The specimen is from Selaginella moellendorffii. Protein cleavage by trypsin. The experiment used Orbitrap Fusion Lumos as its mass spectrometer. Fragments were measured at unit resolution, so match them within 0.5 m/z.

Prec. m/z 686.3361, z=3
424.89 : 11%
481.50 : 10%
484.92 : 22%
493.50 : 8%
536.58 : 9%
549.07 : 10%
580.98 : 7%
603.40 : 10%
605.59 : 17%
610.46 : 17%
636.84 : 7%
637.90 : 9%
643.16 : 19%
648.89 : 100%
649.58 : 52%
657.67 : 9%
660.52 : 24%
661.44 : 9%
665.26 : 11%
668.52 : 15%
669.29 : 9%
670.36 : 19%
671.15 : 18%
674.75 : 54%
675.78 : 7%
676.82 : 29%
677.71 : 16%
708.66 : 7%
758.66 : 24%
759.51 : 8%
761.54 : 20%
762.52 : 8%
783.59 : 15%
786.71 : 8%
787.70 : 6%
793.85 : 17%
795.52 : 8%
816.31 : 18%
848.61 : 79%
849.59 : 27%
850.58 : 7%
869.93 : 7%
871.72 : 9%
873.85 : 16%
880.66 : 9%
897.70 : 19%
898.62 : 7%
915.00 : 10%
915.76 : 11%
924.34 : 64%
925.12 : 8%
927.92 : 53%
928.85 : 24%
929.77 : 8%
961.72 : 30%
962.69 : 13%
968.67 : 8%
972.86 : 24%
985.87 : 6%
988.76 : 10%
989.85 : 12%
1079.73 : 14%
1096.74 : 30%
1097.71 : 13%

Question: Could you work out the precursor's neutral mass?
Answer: Take the m/z, subtract 1.00728, multiply what remains by 3, and you get 2055.986 Da.

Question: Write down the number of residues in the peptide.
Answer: Its length is 19 residues.

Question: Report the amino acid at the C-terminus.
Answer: Lysine, K.

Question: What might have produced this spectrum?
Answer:
1) LPTDDQLNAQISTGFHDGK, 0.99

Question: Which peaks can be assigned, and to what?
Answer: 603.40 (y5), 660.52 (y6), 761.54 (y7), 848.61 (y8), 424.89 (y8^2+), 961.72 (y9), 481.50 (y9^2+), 580.98 (y11^2+), 758.66 (y14^2+), 816.31 (y15^2+), 873.85 (y16^2+), 924.34 (y17^2+), 972.86 (y18^2+), 783.59 (b7), 897.70 (b8), 968.67 (b9), 484.92 (b9^2+), 1096.74 (b10), 549.07 (b10^2+), 605.59 (b11^2+), 927.92 (b17^2+), 648.89 (b12^2+ or y18^3+), 661.44 (y6 isotope), 762.52 (y7 isotope), 849.59 (y8 isotope), 898.62 (b8 isotope), 962.69 (y9 isotope), 1097.71 (b10 isotope)

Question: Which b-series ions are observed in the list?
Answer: b7, b8, b9, b10, b11 and b17.

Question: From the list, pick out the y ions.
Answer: y5, y6, y7, y8, y9, y11, y14, y15, y16, y17 and y18.

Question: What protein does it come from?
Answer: Eukaryotic translation initiation factor 5A (SELMODRAFT_184164, D8SZV2), residues 117 to 135.

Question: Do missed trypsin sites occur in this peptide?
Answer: No missed cleavages.